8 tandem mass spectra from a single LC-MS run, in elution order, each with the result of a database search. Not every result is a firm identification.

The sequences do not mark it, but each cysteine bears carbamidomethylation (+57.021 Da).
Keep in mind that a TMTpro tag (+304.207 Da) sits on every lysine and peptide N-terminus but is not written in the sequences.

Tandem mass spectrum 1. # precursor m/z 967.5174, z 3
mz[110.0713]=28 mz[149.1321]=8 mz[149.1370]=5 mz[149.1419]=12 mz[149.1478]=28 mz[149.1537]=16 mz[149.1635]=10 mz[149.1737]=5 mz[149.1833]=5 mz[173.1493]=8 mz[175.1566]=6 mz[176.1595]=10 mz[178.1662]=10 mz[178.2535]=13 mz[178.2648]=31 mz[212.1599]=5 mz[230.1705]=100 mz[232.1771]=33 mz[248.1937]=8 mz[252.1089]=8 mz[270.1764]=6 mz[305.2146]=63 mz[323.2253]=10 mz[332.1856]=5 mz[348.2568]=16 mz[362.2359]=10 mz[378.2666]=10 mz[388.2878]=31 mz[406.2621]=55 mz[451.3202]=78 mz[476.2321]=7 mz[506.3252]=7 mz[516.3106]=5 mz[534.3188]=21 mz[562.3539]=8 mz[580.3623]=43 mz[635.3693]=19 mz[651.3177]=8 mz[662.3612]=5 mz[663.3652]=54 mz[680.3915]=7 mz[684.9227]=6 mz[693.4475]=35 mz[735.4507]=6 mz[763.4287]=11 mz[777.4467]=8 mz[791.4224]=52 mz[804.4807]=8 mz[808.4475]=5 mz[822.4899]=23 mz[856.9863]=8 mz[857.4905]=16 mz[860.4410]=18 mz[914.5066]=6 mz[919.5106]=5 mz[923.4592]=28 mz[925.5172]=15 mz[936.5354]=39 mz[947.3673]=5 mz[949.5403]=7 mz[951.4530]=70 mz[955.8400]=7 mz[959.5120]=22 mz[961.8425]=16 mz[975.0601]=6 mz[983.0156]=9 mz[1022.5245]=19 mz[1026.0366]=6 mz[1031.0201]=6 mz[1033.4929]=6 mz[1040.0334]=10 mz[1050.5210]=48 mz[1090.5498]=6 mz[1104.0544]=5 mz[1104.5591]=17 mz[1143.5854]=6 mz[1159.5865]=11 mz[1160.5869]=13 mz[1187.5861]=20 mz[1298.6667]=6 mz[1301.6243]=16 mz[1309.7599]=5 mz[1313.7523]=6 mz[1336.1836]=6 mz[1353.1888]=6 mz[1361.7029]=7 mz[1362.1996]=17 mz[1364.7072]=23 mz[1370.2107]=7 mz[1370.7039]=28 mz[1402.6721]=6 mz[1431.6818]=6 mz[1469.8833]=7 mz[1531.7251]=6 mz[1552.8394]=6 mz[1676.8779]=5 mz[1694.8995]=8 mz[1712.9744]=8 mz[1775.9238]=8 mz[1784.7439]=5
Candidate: TQEQCVHNETKNELEK picked at isotope +1
Reliability: 99%
Explained intensity: 57%; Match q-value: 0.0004; Observed mass: 2899.530 Da (M+1 peak); Order not shown by the fragments: none
Peak labels: imm H (110.0713), internal HN (252.1089), tag ion (305.2146), a1 (378.2666), b1 (406.2621), y1 (451.3202), a2 (506.3252), b2-H2O (516.3106), b2 (534.3188), y2-H2O (562.3539), y2 (580.3623), a3 (635.3693), b8++ (651.3177), b3 (663.3652), y6++ (684.9227), y3 (693.4475), y7++ (735.4507), a4 (763.4287), internal NETK (777.4467), b4 (791.4224), y4-H2O (804.4807), y4 (822.4899), y9++ (856.9863), y9++ 13C (857.4905), y5-NH3 (919.5106), a5 (923.4592), y10++ (925.5172), y5 (936.5354), b5 (951.4530), y11++ (975.0601), a6 (1022.5245), b12-NH3++ (1031.0201), b6-NH3 (1033.4929), b6 (1050.5210), b13++ (1104.0544), b13++ 13C (1104.5591), a7 (1159.5865), b14++ (1160.5869), b7 (1187.5861), b8 (1301.6243), y7 (1469.8833), b10 (1531.7251), y9 (1712.9744)

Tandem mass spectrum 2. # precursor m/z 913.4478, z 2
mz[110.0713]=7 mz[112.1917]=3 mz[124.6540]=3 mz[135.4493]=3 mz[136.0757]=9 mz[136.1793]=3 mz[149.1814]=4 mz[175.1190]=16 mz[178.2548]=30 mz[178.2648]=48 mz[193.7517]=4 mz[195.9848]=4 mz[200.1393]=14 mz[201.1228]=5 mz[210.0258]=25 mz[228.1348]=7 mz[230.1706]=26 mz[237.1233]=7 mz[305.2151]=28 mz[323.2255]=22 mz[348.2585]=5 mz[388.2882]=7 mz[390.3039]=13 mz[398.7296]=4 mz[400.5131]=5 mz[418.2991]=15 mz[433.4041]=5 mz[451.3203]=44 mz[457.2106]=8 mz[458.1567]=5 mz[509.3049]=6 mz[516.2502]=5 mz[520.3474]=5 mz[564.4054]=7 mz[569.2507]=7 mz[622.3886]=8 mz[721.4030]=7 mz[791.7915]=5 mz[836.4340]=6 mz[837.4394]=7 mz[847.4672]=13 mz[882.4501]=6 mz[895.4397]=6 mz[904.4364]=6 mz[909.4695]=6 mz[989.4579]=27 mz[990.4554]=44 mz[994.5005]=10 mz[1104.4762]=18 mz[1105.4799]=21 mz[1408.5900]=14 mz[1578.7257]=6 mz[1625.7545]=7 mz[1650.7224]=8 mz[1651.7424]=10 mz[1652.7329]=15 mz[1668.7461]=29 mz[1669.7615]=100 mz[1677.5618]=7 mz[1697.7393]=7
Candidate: LTSDDSAVYYCAR picked at isotope +1
Reliability: 99%
Explained intensity: 29%; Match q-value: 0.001; Observed mass: 1824.881 Da (M+1 peak); Order not shown by the fragments: T2-D4, S6-A7, V8-Y9, Y10-A12
Peak labels: imm Y (136.0757), y1 (175.1190), tag ion (305.2151), a1 (390.3039), b1 (418.2991), y4 (569.2507), b4 (721.4030), b5 (836.4340), b5 13C (837.4394), parent-NH3++ (904.4364), y8 (989.4579), y8 13C (990.4554), b7 (994.5005), y9 (1104.4762), y9 13C (1105.4799)

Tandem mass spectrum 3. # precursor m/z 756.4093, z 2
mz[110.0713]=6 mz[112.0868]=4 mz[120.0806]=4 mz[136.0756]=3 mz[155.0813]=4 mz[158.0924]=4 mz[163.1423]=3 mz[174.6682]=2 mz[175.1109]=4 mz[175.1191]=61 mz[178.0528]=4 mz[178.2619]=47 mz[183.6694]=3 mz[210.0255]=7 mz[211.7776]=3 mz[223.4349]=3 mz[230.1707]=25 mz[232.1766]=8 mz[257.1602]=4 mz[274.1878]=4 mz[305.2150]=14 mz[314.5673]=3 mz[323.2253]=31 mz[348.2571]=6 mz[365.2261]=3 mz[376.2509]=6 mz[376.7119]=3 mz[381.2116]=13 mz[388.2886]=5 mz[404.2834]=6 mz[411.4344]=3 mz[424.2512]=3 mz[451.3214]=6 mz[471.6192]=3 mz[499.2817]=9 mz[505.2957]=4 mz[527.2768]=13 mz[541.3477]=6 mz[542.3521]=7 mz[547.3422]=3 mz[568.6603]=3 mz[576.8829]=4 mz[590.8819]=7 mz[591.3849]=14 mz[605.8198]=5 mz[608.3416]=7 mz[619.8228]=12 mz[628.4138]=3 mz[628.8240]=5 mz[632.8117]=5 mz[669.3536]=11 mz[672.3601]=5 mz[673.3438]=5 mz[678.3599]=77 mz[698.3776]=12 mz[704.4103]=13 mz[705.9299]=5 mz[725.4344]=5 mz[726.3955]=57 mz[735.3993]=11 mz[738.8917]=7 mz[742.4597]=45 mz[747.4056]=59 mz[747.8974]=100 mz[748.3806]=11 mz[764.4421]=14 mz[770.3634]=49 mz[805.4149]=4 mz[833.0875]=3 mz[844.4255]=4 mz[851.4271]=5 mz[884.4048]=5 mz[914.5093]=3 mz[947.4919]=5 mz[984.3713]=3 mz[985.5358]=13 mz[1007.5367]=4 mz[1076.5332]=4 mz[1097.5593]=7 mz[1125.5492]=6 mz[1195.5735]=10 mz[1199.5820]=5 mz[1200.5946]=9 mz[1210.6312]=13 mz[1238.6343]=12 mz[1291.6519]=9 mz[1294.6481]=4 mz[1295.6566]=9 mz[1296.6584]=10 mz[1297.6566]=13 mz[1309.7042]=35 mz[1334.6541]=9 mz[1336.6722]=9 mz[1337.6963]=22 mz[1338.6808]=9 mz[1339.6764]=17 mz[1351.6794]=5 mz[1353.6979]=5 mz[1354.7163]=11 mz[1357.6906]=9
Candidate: AEAGDNLGALVR, carrying a sodium ion in place of a proton (+21.982 Da) at an undetermined site
Reliability: 90%
Observed mass: 1510.804 Da
Peak labels: imm R-NH3 (112.0868), y1-NH3 (158.0924), y1 (175.1191), y2-NH3 (257.1602), y2 (274.1878), tag ion (305.2150), a1 (348.2571), b1 (376.2509), a2 (499.2817), b2 (527.2768), y6 (628.4138), y7-NH3 (725.4344), y7 (742.4597), parent-H2O++ (747.4056), parent-NH3++ (747.8974), b5 (770.3634), b6 (884.4048), y9 (914.5093), y10 (985.5358), a9 (1097.5593), b9 (1125.5492), a10 (1210.6312), b10 (1238.6343), a11 (1309.7042), b11 (1337.6963)

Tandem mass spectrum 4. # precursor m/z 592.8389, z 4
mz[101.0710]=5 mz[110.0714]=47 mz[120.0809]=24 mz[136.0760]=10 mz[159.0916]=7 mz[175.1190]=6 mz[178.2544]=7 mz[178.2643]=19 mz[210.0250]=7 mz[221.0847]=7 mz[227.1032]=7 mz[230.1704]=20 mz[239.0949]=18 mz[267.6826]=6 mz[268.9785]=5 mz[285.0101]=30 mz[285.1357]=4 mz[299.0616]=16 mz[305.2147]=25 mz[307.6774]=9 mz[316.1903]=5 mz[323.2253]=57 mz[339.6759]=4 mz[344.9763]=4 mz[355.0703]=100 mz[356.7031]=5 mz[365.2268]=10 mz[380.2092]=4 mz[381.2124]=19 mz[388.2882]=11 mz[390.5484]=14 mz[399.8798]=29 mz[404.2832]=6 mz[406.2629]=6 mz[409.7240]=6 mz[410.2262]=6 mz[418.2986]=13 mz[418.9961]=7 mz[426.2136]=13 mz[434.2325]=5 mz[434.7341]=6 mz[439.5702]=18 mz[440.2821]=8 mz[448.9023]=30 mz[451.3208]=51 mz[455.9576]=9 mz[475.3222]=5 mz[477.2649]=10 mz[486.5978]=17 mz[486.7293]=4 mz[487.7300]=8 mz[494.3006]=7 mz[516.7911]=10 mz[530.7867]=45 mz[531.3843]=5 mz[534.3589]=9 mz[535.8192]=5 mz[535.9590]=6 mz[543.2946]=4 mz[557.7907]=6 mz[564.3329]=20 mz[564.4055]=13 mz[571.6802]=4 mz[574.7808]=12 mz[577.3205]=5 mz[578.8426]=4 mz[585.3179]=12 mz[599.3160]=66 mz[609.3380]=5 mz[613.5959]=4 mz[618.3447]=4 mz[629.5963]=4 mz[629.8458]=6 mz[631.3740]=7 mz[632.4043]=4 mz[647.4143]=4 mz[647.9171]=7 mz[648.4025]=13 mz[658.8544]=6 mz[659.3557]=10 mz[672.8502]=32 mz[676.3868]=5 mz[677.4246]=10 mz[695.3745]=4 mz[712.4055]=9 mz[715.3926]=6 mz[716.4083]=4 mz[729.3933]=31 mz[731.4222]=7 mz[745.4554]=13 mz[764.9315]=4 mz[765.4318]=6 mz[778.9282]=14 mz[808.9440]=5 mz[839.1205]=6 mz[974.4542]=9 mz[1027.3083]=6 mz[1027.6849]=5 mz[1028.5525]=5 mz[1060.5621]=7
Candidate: FREWHHFLVVNM[+15.9949]K picked at isotope +1
Reliability: 85%
Lower-ranked matches: none of these (15%)
Explained intensity: 37%; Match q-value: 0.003; Observed mass: 2367.326 Da (M+1 peak); Order not shown by the fragments: F1-H5, N11-M12
Peak labels: imm H (110.0714), imm F (120.0809), imm W (159.0916), tag ion (305.2147), y3++ (356.7031), b6+++ (399.8798), b7+++ (448.9023), y1 (451.3208), b8+++ (486.5978), b5++ (530.7867), y2-CH4SO (534.3589), b6++ (599.3160), y3-CH4SO (648.4025), b7++ (672.8502), y3-NH3 (695.3745), y3 (712.4055), b8++ (729.3933), b9++ (778.9282), b5 (1060.5621)

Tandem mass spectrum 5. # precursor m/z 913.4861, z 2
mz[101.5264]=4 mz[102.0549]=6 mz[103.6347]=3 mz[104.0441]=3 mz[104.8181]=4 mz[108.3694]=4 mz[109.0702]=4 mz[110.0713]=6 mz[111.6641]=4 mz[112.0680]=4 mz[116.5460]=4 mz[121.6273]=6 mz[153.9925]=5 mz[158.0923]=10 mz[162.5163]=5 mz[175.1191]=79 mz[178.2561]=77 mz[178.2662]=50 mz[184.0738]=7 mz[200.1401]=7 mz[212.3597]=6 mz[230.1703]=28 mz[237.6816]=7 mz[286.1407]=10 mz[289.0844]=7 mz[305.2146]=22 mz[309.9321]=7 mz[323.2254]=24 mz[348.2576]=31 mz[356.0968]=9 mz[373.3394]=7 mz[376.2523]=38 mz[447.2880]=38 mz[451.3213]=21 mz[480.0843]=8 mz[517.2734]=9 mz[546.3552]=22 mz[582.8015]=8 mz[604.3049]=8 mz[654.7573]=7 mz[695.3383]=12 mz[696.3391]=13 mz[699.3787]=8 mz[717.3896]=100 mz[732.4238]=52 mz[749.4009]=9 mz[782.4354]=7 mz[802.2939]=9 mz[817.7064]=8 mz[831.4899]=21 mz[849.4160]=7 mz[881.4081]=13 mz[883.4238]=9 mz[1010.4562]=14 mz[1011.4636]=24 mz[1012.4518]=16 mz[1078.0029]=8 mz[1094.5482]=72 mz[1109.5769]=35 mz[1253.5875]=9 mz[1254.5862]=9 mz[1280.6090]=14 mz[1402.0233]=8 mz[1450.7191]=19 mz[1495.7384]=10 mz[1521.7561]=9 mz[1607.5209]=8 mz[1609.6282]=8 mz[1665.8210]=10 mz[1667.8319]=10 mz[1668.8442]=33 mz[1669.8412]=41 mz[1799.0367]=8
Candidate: AAVADVYDISNIDR
Reliability: 99%
Mass error: +1.9 ppm; Explained intensity: 47%; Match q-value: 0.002; Observed mass: 1824.958 Da; Order not shown by the fragments: A4-D5, Y7-D8, N11-D13
Peak labels: y1-NH3 (158.0923), y1 (175.1191), internal VAD (286.1407), tag ion (305.2146), a1 (348.2576), b1 (376.2523), b2 (447.2880), y4 (517.2734), b3 (546.3552), y5 (604.3049), y6-H2O (699.3787), y6 (717.3896), b5 (732.4238), b6 (831.4899), y9 (1094.5482), b8 (1109.5769), y11 (1280.6090), y13 (1450.7191)

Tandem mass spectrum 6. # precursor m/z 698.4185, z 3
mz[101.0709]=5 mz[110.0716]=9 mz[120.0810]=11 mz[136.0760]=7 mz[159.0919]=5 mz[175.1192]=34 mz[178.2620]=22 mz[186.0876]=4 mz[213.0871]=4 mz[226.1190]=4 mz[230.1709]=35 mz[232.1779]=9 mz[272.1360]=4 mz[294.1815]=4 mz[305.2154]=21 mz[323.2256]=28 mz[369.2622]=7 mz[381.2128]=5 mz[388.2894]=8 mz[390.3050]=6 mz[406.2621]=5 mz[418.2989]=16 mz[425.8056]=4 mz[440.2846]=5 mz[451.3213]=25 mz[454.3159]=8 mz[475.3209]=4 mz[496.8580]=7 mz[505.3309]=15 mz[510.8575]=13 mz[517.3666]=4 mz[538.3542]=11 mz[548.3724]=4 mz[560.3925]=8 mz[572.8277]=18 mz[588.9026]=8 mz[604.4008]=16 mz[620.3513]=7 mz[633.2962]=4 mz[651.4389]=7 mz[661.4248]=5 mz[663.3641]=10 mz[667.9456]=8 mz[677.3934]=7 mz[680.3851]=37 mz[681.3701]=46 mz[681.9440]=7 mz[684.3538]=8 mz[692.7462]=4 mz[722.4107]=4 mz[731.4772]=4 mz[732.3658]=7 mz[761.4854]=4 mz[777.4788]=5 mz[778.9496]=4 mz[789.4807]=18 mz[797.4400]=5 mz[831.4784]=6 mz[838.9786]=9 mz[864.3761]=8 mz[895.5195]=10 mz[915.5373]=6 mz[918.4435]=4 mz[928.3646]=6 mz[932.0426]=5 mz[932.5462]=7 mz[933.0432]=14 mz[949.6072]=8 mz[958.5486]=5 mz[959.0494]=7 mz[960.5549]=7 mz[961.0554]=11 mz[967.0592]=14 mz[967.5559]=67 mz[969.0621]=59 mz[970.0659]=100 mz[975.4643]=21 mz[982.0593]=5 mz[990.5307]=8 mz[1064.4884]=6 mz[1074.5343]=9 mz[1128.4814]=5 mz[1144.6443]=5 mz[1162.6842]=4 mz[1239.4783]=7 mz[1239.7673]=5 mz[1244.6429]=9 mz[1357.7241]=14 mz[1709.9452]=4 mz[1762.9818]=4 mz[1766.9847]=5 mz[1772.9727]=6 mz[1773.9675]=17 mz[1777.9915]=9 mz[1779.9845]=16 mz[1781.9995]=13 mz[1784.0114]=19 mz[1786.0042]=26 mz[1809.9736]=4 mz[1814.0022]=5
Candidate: LGW[+15.9949]VRPDLGQLSK
Reliability: 40%
Lower-ranked matches: none of these (60%)
Observed mass: 2092.234 Da
Peak labels: imm Q (101.0709), imm W (159.0919), tag ion (305.2154), a1 (390.3050), b1 (418.2989), y1 (451.3213), b2 (475.3209), y2 (538.3542), b7++ (572.8277), y3 (651.4389), b3 (677.3934), parent-NH3+++ (692.7462), y4-H2O (761.4854), b5-NH3 (915.5373), y6 (949.6072), b7 (1144.6443)

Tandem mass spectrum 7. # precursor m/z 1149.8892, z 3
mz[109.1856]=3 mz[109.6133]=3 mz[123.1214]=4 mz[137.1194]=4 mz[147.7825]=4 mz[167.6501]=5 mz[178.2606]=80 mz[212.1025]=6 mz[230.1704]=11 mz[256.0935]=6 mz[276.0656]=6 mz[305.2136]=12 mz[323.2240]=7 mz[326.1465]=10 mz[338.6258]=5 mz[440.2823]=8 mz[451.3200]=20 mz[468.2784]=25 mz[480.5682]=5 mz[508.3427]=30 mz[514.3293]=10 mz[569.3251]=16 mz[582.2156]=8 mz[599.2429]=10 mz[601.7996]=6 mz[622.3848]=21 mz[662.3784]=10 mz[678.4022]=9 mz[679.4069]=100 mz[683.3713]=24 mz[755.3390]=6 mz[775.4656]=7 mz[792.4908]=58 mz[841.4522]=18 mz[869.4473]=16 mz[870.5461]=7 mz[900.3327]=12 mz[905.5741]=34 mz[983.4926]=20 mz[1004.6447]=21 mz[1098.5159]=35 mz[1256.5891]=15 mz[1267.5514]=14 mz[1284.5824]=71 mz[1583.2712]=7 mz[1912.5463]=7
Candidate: YTNWNDGEPNNTGDGEDCVVILGNGK picked at isotope +1
Reliability: 95%
Explained intensity: 74%; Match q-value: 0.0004; Observed mass: 3446.646 Da (M+1 peak); Order not shown by the fragments: G7-E8, P9-V19
Peak labels: internal PN (212.1025), internal DC (276.0656), tag ion (305.2136), internal PNN (326.1465), a1 (440.2823), y1 (451.3200), b1 (468.2784), y2 (508.3427), b2 (569.3251), internal PNNTGD (599.2429), y3 (622.3848), y4-NH3 (662.3784), y4 (679.4069), b3 (683.3713), y5-NH3 (775.4656), y5 (792.4908), a4 (841.4522), b4 (869.4473), y6 (905.5741), b5 (983.4926), y7 (1004.6447), b6 (1098.5159), a8 (1256.5891), b8-NH3 (1267.5514), b8 (1284.5824)

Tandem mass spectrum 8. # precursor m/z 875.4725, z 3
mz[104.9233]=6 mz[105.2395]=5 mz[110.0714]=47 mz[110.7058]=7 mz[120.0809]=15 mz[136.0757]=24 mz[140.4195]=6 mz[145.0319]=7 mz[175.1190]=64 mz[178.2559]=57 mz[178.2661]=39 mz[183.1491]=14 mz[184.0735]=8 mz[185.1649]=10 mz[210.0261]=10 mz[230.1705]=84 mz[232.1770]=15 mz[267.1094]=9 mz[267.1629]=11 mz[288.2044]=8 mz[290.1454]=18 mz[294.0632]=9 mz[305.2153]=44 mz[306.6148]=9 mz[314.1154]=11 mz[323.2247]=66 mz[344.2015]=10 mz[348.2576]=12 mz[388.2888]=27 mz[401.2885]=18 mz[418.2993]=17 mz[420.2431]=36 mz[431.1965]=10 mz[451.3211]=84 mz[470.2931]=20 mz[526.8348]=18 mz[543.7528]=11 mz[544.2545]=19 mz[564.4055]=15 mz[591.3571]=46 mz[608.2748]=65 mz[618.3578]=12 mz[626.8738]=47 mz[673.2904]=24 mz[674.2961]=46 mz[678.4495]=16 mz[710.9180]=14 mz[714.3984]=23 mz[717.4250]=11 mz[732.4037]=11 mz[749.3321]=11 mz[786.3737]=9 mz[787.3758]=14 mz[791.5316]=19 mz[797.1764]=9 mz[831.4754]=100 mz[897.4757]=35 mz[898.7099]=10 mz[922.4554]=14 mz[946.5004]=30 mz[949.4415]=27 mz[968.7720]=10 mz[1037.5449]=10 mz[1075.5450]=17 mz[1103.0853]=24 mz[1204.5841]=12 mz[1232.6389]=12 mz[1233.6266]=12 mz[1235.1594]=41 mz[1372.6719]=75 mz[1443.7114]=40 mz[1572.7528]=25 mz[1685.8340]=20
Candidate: DSKLEAPAEEDVW[+15.9949]EILR
Reliability: 75%
Lower-ranked matches: none of these (25%)
Observed mass: 2623.396 Da
Peak labels: y1 (175.1190), y2 (288.2044), tag ion (305.2153), y3 (401.2885), b1 (420.2431), internal VW[+15.9949]E (431.1965), b3++ (470.2931), b4++ (526.8348), b5++ (591.3571), b6-NH3++ (618.3578), b6++ (626.8738), b8++ (710.9180), y5-H2O (714.3984), y5 (732.4037), y6 (831.4754), b11++ (897.4757), y7 (946.5004), y8 (1075.5450), y16++ (1103.0853), y9 (1204.5841), y11 (1372.6719), y12 (1443.7114), y13 (1572.7528), y14 (1685.8340)

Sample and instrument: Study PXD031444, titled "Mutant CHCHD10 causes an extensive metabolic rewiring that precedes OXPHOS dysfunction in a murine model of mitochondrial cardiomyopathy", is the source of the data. This sample is of Mus musculus origin. Sample conditions: material: heart. Proteins were proteolysed with trypsin. Instrument: Orbitrap Fusion Lumos; fragmentation: HCD.